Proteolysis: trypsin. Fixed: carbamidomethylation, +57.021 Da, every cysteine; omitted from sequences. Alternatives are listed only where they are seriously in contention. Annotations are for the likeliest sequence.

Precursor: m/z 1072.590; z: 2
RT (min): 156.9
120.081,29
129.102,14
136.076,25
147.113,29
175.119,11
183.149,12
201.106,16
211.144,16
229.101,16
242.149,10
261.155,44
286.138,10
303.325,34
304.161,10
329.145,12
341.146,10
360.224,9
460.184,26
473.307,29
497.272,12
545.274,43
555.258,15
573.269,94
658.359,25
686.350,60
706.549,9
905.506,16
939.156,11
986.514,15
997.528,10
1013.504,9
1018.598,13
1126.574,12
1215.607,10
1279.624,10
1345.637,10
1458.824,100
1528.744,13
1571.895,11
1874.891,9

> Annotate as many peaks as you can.
y(1)+: 147.11
y(2)+: 261.16
y(3)+: 360.22
y(4)+: 473.31
y(8)+: 905.51
y(9)+: 1018.60
y(13)+: 1458.82
y(14)+: 1571.90
b(2)+: 211.14
b(6)+: 573.27
b(7)+: 686.35
b(10)+: 997.53
b(11)+: 1126.57
y(1)-H2O+: 129.10
b(6)-H2O+: 555.26
a(2)+: 183.15
a(6)+: 545.27
a(7)+: 658.36
int IGD: 286.14
int PSGS: 329.15
int PSGSM: 460.18
imm. F: 120.08

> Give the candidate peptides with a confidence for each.
IPSGSMLPTLEIGDFILVNK - 0.98